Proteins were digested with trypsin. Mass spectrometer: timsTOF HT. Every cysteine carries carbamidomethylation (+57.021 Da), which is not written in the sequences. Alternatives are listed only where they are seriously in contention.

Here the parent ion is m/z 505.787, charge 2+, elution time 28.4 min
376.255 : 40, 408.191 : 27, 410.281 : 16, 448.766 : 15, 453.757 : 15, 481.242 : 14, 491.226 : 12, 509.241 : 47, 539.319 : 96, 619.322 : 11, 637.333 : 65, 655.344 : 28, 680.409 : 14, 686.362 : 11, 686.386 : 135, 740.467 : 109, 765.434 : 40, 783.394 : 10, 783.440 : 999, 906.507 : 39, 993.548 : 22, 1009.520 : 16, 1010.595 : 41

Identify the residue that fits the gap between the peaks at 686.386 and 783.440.
Gap of 97.054 observed, consistent with residue mass 97.053 for proline (P).

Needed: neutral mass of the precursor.
1009.559 Da, i.e. (m/z − 1.00728) × 2.

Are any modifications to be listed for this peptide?
No, none.

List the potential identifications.
NLPFYTKK
ID confidence: 0.99

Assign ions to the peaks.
{"y3 +TKK": 376.255, "y4 +Y": 539.319, "y5 +F": 686.386, "y6 +P": 783.440, "y7^2+ +L": 448.766, "y6-H2O": 765.434, "int PFY": 408.191, "int PFYT": 509.241, "int PFYTK": 637.333}

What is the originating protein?
Peptidase M12A domain-containing protein (D1631_10495, A0A3M7THF3), residues 275 to 282; it is shared, with other genes numbering 1.

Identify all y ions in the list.
y3, y4, y5, y6 and y7.

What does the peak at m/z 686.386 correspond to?
m/z 686.386, ion y5, the last 5 residues (FYTKK), charge 1+.